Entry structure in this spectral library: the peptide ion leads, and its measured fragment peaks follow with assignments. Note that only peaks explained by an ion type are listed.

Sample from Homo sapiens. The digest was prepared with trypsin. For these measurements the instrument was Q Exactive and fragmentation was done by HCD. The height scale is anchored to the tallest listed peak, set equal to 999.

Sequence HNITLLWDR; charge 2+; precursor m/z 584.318
[
110.072, 999 "imm(H)"
159.092, 32 "imm(W)"
175.119, 255 "y1"
187.144, 51 "internal-IT-CO"
197.128, 25 "internal-IT-H2O"
215.140, 35 "internal-IT"
224.114, 28 "a2"
235.083, 102 "b2-NH3"
252.110, 308 "b2"
347.184, 112 "b3-H2O"
365.194, 49 "b3"
459.197, 28 "y3-NH3"
476.227, 48 "y3"
575.806, 31 "parent-NH3^2+"
589.311, 42 "y4"
702.397, 45 "y5"
803.443, 161 "y6"
916.527, 197 "y7"
1030.571, 226 "y8"
]
Estimated confidence: 0.99

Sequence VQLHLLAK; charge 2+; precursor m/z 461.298
[
101.072, 610 "imm(Q)"
110.072, 952 "imm(H)"
129.103, 870 "y1-H2O"
130.087, 753 "y1-NH3"
147.113, 999 "y1"
223.156, 263 "internal-LH-CO"
228.135, 935 "b2"
251.151, 956 "internal-LH"
291.192, 432 "y5^2+"
331.235, 492 "y3"
347.735, 423 "y6^2+"
364.235, 319 "internal-LHL"
435.273, 561 "internal-HLLA"
444.319, 510 "y4"
478.279, 179 "b4"
581.379, 799 "y5"
591.364, 126 "b5"
694.464, 628 "y6"
]
Estimated confidence: 0.85
Runners-up: VQLHLALK - 0.10

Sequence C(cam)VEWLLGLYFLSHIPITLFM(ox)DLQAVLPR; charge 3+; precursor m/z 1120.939
[
110.072, 113 "imm(H)"
120.081, 155 "imm(F)"
133.044, 122 "a1"
159.092, 159 "imm(W)"
175.119, 215 "y1"
225.099, 82 "internal-SH"
232.112, 999 "a2"
260.107, 602 "b2"
272.172, 729 "y2"
300.172, 74 "internal-WL"
316.130, 120 "internal-EW"
338.183, 135 "internal-LSH"
385.257, 669 "y3"
389.150, 823 "b3"
429.214, 104 "internal-EWL"
484.326, 114 "y4"
547.236, 102 "a4"
555.363, 155 "y5"
575.230, 271 "b4"
660.319, 80 "a5"
683.423, 106 "y6"
688.315, 202 "b5"
796.507, 185 "y7"
801.402, 102 "b6"
911.535, 113 "y8"
994.573, 89 "y9-CH4SO"
1141.641, 127 "y10-CH4SO"
1205.637, 97 "y10"
1280.706, 84 "y22^2+"
1565.909, 416 "y14-CH4SO"
1629.908, 415 "y14"
]
Estimated confidence: 0.99